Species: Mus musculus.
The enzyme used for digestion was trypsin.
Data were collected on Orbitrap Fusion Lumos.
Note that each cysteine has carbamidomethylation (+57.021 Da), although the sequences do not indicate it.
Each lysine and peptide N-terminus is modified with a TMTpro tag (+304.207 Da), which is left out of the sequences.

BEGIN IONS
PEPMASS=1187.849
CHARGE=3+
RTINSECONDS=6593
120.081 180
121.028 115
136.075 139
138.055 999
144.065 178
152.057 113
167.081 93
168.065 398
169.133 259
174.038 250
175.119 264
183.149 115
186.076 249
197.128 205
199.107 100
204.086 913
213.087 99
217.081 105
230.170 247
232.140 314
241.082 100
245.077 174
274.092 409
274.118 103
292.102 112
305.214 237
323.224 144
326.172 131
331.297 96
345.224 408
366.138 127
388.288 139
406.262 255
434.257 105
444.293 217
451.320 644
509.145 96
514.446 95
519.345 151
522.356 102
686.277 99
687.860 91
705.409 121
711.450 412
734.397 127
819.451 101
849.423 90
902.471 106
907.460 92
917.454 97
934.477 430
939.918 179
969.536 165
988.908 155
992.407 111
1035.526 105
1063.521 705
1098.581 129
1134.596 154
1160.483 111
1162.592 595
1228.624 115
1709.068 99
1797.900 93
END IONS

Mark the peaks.
175.119 y1
232.140 y2
345.224 y3
444.293 y4
711.450 y7
969.536 y9
1098.581 y10
406.262 b1
519.345 b2
705.409 b4
819.451 b5
934.477 b6
1063.521 b7
1162.592 b8
988.908 y18-H3PO4(2+)
917.454 b6-NH3
1035.526 a7
1134.596 a8
326.172 int. EVP
305.214 cleaved tag

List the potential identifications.
TIGENDEVPVEPES(+79.97)DS(+79.97)GDEEEEGPIVLGR
Estimated confidence: 99%

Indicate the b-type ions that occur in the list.
b1, b2, b4, b5, b6, b7 and b8.

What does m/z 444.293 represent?
m/z 444.293: y4, the last 4 residues (VLGR), charge 1+.

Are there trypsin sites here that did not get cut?
No missed sites.

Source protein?
Probable ATP-dependent RNA helicase DDX27 (Ddx27, Q921N6), residues 10 to 38.